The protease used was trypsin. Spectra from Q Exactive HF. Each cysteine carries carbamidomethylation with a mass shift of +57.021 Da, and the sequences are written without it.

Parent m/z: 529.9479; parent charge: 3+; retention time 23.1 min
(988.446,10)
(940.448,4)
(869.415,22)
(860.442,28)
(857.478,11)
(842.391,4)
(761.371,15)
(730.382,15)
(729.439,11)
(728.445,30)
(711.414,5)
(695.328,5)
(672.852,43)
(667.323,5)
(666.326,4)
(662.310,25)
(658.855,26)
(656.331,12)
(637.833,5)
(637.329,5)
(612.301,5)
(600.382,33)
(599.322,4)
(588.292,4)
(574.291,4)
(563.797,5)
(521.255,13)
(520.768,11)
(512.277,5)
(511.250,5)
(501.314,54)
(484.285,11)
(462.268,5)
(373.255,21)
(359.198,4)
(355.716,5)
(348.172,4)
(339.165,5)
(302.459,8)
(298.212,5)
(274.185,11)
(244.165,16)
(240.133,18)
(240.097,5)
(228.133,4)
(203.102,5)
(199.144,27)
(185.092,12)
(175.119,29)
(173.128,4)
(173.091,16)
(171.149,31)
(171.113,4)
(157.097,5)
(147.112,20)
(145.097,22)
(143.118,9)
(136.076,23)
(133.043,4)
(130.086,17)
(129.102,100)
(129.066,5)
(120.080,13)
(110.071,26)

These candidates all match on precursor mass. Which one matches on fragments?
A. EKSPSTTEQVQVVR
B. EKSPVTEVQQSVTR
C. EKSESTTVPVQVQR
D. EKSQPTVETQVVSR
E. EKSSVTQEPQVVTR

A: EKSPSTTEQVQVVR.

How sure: 99%
Ions assigned:
173.09: b3^2
175.12: y1
240.13: b2-H2O
274.19: y2
373.26: y3
484.29: y4-NH3
501.31: y4
511.25: b5-H2O
600.38: y5
612.30: b6-H2O
711.41: y6-NH3
728.45: y6
842.39: b8-H2O
857.48: y7
988.45: b9